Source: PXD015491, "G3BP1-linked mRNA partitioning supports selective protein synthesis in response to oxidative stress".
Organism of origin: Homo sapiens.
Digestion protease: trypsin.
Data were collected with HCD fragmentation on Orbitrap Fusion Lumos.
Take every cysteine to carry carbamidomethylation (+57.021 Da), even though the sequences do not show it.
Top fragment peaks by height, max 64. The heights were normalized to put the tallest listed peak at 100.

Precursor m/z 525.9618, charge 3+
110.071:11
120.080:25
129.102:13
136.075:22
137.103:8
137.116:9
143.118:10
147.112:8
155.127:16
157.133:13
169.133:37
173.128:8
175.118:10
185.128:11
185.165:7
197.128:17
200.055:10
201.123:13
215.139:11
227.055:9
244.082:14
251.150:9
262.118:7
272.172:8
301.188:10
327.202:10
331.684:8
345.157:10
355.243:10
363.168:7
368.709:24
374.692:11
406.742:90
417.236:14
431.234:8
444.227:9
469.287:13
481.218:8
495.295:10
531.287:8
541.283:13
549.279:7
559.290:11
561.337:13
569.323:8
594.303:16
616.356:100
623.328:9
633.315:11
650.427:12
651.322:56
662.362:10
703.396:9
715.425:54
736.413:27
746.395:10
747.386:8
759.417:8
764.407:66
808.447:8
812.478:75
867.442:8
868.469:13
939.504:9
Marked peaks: imm. H at 110.07 | imm. F at 120.08 | y1-18 at 137.12 | y1 at 155.13 | internal-PV-28 at 169.13 | internal-TV-28 at 173.13 | internal-PV at 197.13 | internal-TV at 201.12 | internal-HL at 251.15 | internal-FN at 262.12 | internal-FNT-18 at 345.16 | y3 at 355.24 | internal-FNT at 363.17 | y7(2+) at 406.74 | b9(2+) at 431.23 | y4 at 469.29 | b5 at 481.22 | internal-PVFNT at 559.29 | b6 at 594.30 | y5 at 616.36 | a7 at 623.33 | b7-18 at 633.32 | b7 at 651.32 | y6 at 715.43 | a8 at 736.41 | b8-18 at 746.40 | b8-17 at 747.39 | b8 at 764.41 | y7 at 812.48
Leading candidate: GGQTHLGLPVFNTVK[Label:13C(6)15N(2)], probability 0.99
Chemical formula: C65[13C]6H114N18[15N]2O20
Intensity explained: 66%
Bonds covered: 9 of 14
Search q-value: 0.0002
Organism: Homo sapiens